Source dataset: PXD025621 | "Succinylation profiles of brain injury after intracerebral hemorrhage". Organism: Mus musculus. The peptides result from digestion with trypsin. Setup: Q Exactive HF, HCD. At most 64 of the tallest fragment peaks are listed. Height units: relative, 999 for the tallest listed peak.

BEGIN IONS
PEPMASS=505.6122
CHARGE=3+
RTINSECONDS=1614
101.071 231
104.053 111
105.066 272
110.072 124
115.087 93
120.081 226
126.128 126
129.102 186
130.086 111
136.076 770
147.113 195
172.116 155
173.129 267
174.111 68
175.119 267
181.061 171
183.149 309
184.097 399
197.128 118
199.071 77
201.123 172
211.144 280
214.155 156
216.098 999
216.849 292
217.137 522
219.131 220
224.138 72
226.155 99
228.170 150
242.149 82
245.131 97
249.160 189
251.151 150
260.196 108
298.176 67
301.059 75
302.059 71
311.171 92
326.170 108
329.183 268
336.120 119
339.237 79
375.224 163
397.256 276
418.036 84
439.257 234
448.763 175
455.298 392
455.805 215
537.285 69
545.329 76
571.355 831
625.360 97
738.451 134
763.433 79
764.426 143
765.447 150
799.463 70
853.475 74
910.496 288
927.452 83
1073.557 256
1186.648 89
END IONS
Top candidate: ISQLYGDLK(succ)HLK
Chance of being right: 0.99
Modifications: succinylation on K9; Precursor mass error: +0.5 ppm; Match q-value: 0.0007; Protein: Succinate dehydrogenase [ubiquinone] flavoprotein subunit, mitochondrial (Sdha, Q8K2B3); Protein positions: 539-550; Species: Mus musculus; Observed mass: 1513.815 Da; Order not shown by the fragments: I1-S2
Interpreted peaks: 147.113: y1 | 260.196: y2 | 397.256: y3 | 625.360: y4 | 738.451: y5 | 853.475: y6 | 910.496: y7 | 1073.557: y8 | 537.285: y8²⁺ | 1186.648: y9 | 201.123: b2 | 329.183: b3 | 129.102: y1-H2O | 130.086: y1-NH3 | 311.171: b3-H2O | 173.129: a2 | 336.120: internal-YGD | 101.071: Imm-Q | 110.072: Imm-H | 136.076: Imm-Y